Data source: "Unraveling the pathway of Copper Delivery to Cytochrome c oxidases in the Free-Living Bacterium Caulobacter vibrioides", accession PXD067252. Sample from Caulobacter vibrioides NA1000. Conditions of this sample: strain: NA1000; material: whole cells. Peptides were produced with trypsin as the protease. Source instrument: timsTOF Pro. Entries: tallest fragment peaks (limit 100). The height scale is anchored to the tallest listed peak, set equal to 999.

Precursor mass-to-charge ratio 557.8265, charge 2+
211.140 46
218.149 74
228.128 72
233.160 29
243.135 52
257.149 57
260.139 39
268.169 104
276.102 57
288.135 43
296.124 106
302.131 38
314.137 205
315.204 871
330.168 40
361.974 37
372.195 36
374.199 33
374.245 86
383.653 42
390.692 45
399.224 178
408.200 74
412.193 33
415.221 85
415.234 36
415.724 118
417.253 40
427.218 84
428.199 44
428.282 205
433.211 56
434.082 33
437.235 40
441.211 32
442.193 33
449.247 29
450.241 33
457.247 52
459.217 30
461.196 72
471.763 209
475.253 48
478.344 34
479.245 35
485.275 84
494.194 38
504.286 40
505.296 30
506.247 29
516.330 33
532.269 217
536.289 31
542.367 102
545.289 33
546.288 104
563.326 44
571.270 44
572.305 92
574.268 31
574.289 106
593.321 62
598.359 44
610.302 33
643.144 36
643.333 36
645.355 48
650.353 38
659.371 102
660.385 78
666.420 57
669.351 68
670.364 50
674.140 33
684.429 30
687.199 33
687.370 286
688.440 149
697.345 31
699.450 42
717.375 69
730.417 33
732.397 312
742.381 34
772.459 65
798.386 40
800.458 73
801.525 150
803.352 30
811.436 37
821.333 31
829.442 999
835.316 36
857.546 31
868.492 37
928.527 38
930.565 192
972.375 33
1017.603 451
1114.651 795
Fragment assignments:
* 315.204 = y3
* 1114.651 = p
* 1017.603 = y9
* 687.370 = b6
* 314.137 = b3
* 428.282 = y4
* 930.565 = y8
* 399.224 = a4
* 801.525 = y7
* 688.440 = y6
* 296.124 = b3-H2O
* 574.289 = b5
* 374.245 = internal-LFL
* 427.218 = b4
* 218.149 = y2
* 800.458 = b7
* 669.351 = b6-H2O
* 772.459 = a7
* 330.168 = internal-SEL
Proposed peptide: PSELFLLPAK
Confidence: secure, 99%
Calculated monoisotopic mass: 1113.6434 Da
Precursor mass error: -4.4 ppm
Matched intensity: 44%
Bonds covered: 8 of 9
Taxon: Caulobacter vibrioides
Observed mass: 1113.638 Da
Termini: one end was not made by the enzyme